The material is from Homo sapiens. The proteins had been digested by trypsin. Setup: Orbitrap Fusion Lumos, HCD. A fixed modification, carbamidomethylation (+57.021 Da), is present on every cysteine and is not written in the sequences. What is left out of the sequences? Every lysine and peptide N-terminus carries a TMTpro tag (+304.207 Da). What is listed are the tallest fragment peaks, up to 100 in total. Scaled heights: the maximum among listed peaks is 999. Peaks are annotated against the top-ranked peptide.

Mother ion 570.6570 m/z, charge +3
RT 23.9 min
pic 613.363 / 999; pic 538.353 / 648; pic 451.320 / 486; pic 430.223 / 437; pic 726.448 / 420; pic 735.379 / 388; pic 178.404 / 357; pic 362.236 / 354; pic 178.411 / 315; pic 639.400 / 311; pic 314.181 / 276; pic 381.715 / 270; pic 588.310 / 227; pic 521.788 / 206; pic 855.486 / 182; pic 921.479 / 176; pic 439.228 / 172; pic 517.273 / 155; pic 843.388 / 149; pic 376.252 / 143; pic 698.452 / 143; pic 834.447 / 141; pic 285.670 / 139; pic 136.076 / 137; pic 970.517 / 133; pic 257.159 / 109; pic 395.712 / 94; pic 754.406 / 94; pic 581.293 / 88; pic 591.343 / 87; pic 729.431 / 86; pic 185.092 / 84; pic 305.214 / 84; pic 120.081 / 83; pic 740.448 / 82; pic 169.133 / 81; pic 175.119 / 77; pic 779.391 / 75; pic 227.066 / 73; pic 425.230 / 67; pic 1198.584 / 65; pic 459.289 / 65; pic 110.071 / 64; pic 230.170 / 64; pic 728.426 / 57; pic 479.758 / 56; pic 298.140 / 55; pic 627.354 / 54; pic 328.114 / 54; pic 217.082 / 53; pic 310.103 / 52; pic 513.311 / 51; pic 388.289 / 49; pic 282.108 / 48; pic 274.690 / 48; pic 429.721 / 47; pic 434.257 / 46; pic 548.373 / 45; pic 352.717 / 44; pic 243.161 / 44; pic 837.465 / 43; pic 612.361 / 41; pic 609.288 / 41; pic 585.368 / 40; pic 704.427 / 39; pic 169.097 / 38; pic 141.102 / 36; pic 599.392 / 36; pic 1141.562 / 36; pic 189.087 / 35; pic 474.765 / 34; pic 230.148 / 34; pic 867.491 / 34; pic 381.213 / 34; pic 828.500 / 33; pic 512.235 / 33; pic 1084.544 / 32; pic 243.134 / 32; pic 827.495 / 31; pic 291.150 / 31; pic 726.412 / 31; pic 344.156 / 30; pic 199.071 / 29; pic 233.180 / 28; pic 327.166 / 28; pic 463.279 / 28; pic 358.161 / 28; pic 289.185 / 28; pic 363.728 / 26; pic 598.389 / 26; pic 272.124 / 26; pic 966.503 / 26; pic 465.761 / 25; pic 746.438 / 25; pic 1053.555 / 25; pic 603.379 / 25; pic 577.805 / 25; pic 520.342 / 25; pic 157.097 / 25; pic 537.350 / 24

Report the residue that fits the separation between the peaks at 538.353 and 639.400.
The spacing of 101.047 matches threonine (T), whose residue mass is 101.048.

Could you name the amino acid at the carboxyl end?
It is lysine (K).

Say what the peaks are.
y1 451.320 | y2 538.353 | y3 639.400 | y4 740.448 | b1 362.236 | b2 459.289 | b4 613.363 | b5 726.448 | b6 855.486 | b7 970.517 | y2-H2O 520.342 | y6-H2O 966.503 | b8-H2O 1053.555 | a4 585.368 | a5 698.452 | a6 827.495 | int. LED 358.161 | int. PGLED 512.235 | int. PPGLED 609.288 | cleaved tag 305.214

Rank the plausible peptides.
* GPPGLEDTTSK | 99%

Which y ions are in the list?
y1, y2, y3 and y4.

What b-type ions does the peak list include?
b1, b2, b4, b5, b6 and b7.